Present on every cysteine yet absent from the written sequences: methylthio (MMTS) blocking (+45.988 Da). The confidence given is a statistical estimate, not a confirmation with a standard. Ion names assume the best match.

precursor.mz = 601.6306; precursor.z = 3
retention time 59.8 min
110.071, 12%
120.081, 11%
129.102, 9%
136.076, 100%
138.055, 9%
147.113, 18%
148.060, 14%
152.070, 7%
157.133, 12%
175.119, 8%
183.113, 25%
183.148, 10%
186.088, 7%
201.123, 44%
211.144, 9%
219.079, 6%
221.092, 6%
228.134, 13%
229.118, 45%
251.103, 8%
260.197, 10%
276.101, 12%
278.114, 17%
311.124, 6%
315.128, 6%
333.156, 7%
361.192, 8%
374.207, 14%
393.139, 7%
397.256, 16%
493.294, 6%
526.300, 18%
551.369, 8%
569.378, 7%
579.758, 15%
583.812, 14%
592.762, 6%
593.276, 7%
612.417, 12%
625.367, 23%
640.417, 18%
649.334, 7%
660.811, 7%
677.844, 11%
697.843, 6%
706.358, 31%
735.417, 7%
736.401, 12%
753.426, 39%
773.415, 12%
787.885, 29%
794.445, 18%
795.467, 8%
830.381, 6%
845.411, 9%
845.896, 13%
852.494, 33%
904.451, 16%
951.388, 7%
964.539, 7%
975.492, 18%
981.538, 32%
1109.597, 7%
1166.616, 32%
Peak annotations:
immonium H 110.071
y1-H2O 129.102
immonium Y 136.076
y1 147.113
internal GQ 186.088
a2 201.123
internal YG 221.092
internal VQ 228.134
b2 229.118
y2 260.197
internal YGG 278.114
internal GQE 315.128
internal DYGG 393.139
y3 397.256
y4 526.300
y10^2 583.812
y5 625.367
y11^2 649.334
y12^2 677.844
y13-NH3^2 697.843
y13^2 706.358
y6-H2O 735.417
y6-NH3 736.401
y6 753.426
y14^2 787.885
y7 852.494
b9 951.388
y8 981.538
y9 1109.597
y10 1166.616
Best hit: LDYGGMGQEVQVEHIK
Chance of being right: 0.99
Not ruled out: -
Modified residues: none; Formula: C78H123N21O26S; Calculated mass: 1801.8669 Da; Intensity explained: 63%; Backbone bonds with an ion: 14 of 15; Source protein: Carboxymethylenebutenolidase homolog (Cmbl, Q7TP52)

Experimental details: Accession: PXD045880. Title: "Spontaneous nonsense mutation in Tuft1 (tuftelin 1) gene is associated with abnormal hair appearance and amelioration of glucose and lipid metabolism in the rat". The sample was obtained from Rattus norvegicus. Sample conditions: strain: BXH6 recombinant inbred; material: liver; genotype: wild type. Proteins were subjected to digestion with trypsin. Tandem mass spectra were obtained on Orbitrap Exploris 480 by means of HCD fragmentation.